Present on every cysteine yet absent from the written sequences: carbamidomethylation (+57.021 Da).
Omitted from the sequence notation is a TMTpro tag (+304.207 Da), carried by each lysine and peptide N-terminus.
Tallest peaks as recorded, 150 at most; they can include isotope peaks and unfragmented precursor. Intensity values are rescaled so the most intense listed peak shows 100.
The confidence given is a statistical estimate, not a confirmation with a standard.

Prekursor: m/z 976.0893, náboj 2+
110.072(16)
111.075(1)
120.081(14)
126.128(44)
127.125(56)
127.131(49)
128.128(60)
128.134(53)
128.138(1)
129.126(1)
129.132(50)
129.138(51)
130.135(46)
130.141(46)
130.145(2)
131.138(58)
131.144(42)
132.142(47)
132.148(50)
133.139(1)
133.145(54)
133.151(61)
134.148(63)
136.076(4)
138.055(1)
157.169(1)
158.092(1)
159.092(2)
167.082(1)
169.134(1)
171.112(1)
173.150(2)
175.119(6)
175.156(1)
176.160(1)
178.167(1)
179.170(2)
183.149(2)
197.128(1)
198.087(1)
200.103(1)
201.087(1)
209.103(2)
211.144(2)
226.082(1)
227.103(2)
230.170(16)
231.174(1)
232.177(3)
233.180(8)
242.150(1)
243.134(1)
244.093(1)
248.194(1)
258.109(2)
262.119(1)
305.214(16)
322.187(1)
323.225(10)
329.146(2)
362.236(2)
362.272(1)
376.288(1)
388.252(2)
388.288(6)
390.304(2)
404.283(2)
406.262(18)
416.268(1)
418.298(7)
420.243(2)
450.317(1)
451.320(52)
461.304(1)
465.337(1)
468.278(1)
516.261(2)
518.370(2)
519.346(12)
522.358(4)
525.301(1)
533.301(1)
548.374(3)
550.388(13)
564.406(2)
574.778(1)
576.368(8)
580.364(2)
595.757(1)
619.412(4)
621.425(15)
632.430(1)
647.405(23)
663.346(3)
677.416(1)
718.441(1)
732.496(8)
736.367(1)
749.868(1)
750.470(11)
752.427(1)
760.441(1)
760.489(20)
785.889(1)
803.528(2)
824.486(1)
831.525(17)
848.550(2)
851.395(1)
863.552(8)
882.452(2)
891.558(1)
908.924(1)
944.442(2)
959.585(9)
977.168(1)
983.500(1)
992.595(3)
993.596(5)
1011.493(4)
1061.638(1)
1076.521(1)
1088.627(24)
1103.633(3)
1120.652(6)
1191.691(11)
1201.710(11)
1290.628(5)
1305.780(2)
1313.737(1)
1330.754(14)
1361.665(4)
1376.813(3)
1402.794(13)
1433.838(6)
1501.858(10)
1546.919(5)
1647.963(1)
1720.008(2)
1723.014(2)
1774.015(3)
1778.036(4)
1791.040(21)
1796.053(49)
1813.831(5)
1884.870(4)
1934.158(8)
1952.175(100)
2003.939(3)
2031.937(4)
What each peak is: 451.320: y1, 550.388: y2, 621.425: y3, 750.470: y4, 863.552: y5, 992.595: y6, 1120.652: y7, 1191.691: y8, 406.262: b1, 519.346: b2, 576.368: b3, 647.405: b4, 760.489: b5, 831.525: b6, 959.585: b7, 1088.627: b8, 1201.710: b9, 1330.754: b10, 1103.633: y7-NH3, 1313.737: b10-NH3, 548.374: a3, 619.412: a4, 732.496: a5, 803.528: a6, 242.150: internal-LGA, 329.146: internal-AQE, 305.214: whole tag, 126.128: reporter, 127.125: reporter, 127.131: reporter, 128.128: reporter, 128.134: reporter, 128.138: reporter, 129.126: reporter, 129.132: reporter, 129.138: reporter, 130.135: reporter, 130.141: reporter, 130.145: reporter, 131.138: reporter, 131.144: reporter, 132.142: reporter, 132.148: reporter, 133.139: reporter, 133.145: reporter, 133.151: reporter, 134.148: reporter
What it could be:
1. TLGALAQEIEAVK: firm, 99%
Theoretical neutral mass: 1950.1647 Da | Error: -0.3 ppm | Intensity explained: 72% | Bond coverage: 12 of 12 | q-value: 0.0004 | Source protein: Kinectin isoform X1 (KTN1, A0A9F2NVD8) | Residues: 833-845 | Observed mass: 1950.164 Da

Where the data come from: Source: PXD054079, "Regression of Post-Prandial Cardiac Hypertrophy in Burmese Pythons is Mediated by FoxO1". Sample from Python bivittatus. Sample conditions: material: heart ventricle tissue; mixed: pooled feeding timepoints (TMT multiplex). Digestion of the proteins employed trypsin. Instrument of acquisition: Q Exactive HF-X. Multiply charged fragments may be listed at their singly charged m/z, since the data were charge-deconvoluted.